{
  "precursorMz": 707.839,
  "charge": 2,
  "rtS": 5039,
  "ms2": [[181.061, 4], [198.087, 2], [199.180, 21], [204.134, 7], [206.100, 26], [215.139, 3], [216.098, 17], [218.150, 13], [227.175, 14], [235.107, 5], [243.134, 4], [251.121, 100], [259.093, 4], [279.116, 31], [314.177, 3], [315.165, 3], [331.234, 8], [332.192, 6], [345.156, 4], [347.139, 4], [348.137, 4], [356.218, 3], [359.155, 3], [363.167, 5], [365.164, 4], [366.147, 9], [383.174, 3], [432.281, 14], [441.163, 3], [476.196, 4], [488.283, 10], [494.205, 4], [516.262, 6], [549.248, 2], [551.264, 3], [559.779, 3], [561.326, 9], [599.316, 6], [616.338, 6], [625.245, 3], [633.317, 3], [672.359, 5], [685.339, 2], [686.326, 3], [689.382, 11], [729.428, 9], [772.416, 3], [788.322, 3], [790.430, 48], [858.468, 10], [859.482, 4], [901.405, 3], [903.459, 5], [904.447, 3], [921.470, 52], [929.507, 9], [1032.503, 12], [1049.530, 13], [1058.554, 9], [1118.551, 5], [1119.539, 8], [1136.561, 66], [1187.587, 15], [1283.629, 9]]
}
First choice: MFSQMTQETLAK
ID confidence: secure
Formula: C60H99N15O20S2
Backbone bonds with an ion: 10 of 11
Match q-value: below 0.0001
Taxon: Aquifex aeolicus
Neutral mass: 1413.663 Da
Fragment annotation:
251.121 a_2
1136.561 y_10
921.470 y_8
790.430 y_7
279.116 b_2
216.098 int SQ
432.281 y_4
1049.530 y_9
218.150 y_2
1032.503 y_9-17
689.382 y_6
366.147 b_3
561.326 y_5
1283.629 y_11
331.234 y_3
1119.539 y_10-17
516.262 y_9-18^2+
903.459 y_8-18
1118.551 y_10-18
235.107 int FS
672.359 y_6-17
363.167 int FSQ
476.196 b_4-18
494.205 b_4
347.139 int SQM
348.137 b_3-18
345.156 int FSQ-18
559.779 y_10-18^2+
215.139 int TL
359.155 int TQE
904.447 y_8-17
772.416 y_7-18
633.317 y_11-18^2+
625.245 b_5
198.087 int SQ-18
Looks chimeric with: LLEEAELQGVQGK (2+, m/z 707.38): y_2 204.134, b_2 227.175, y_3 332.192, b_3 356.218, y_5 488.283, y_6 616.338, b_6 685.339, y_7 729.428, y_8 858.468, y_9 929.507, y_11 1187.587

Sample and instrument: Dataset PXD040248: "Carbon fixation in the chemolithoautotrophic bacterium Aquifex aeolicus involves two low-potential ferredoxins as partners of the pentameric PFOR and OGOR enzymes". Species sampled: Aquifex aeolicus. Sample details: strain: VF5; material: cells; medium: SME mineral medium with thiosulfate under H2/CO2; time: late exponential phase; extract: total protein extract (5% SDS), S-Trap digestion. Proteolysis: trypsin. Measured on Q Exactive (HCD).